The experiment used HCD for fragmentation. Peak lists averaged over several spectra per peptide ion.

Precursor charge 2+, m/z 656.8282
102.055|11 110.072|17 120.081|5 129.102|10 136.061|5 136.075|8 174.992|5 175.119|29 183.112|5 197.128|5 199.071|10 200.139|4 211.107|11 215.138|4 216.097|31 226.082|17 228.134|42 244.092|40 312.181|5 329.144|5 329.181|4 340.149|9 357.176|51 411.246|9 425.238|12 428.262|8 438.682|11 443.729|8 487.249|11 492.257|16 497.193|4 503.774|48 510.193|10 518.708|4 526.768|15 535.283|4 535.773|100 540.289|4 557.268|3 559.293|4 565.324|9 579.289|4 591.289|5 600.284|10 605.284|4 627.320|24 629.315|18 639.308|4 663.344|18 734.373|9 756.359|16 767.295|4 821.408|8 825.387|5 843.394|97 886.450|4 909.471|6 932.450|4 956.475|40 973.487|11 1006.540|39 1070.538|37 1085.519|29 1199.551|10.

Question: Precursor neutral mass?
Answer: Neutral mass = 2 × (m/z − 1.00728) = 1311.642 Da.

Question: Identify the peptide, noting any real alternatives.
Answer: INEISESEVHR
Match probability: 99%

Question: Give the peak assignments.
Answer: 102.055: Imm-E, 110.072: Imm-H, 175.119: y1, 200.139: a2, 211.107: b2-17, 216.097: int NE-28, 226.082: int NE-18, 228.134: b2, 244.092: int NE, 312.181: y2, 329.181: a3, 340.149: b3-17, 357.176: b3, 411.246: y3, 540.289: y4, 600.284: y10^2, 627.320: y5, 756.359: y6, 825.387: y7-18, 843.394: y7, 956.475: y8, 1085.519: y9, 1199.551: y10

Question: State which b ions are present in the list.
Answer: b2 and b3.

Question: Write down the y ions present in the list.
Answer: y1, y2, y3, y4, y5, y6, y7, y8, y9 and y10.

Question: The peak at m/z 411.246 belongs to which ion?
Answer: m/z 411.246 is y3: the last 3 residues (VHR), charge 1+.

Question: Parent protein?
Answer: Uncharacterized protein YodD (yodD, P64519), residues 26 to 36.